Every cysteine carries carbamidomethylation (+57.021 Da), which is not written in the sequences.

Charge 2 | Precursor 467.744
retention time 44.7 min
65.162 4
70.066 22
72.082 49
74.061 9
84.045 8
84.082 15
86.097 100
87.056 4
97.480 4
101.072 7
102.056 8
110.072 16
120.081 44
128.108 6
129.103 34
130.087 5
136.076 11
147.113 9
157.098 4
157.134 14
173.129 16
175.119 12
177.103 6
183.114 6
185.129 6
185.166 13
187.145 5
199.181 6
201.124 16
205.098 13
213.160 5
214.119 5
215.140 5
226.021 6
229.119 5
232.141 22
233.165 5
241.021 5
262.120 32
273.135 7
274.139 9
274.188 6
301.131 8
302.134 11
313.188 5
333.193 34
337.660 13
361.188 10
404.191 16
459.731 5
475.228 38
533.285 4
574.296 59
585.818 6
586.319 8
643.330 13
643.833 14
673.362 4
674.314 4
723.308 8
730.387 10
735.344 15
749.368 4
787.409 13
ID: FGGVVAGDGR - 99%
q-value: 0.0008
Precursor neutral mass: 933.473 Da
Peak labels: 72.082 = imm. V, 120.081 = imm. F, 175.119 = y1, 177.103 = a2, 205.098 = b2, 214.119 = GGV internal, 232.141 = y2, 262.120 = b3, 313.188 = GGVV internal, 333.193 = a4, 361.188 = b4, 404.191 = y4, 475.228 = y5, 574.296 = y6, 673.362 = y7, 730.387 = y8, 787.409 = y9

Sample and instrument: Digest: trypsin. Precursors were fragmented using HCD; instrument: Q Exactive.